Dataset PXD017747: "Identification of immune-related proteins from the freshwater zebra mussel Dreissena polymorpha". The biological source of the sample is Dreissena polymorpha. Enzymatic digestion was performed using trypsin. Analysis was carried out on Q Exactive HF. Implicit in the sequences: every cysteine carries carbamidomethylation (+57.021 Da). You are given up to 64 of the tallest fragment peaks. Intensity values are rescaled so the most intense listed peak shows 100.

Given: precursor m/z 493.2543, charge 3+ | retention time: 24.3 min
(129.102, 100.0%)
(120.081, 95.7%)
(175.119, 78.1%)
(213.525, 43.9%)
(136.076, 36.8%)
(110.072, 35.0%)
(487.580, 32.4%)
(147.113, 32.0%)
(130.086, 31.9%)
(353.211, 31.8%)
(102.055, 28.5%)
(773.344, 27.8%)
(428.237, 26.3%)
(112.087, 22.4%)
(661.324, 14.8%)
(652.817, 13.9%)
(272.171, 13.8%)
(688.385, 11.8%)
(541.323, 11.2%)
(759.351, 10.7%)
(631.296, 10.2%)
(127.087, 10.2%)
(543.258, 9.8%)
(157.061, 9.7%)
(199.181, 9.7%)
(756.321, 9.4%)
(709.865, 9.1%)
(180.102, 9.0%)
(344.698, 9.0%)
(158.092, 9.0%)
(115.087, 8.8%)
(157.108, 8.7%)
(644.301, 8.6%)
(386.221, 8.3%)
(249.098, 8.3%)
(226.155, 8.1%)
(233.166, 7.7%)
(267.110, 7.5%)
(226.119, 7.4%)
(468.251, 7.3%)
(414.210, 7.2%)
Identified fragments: 175.119 is y1 +R; 353.211 is y5++; 468.251 is y7++ +TE; 661.324 is y10++ +QEE; 414.210 is b3 +RQE; 543.258 is b4 +E; 644.301 is b5 +T; 773.344 is b6 +E; 157.108 is y1-H2O; 158.092 is y1-NH3; 428.237 is y3-NH3; 541.323 is y4-NH3; 688.385 is y5-NH3; 344.698 is y5-NH3++; 652.817 is y10-NH3++; 756.321 is b6-NH3; 386.221 is a3; 487.580 is prec-NH3+++; 102.055 is Imm-E; 112.087 is Imm-R-NH3; 120.081 is Imm-F
Likeliest peptide: RQEETEFLNRR
ID confidence: secure
Also possible: none
Modified residues: none
Molecular formula: C61H100N22O21
Theoretical neutral mass: 1476.7433 Da
Matched intensity: 54%
Bonds covered: 6 of 10
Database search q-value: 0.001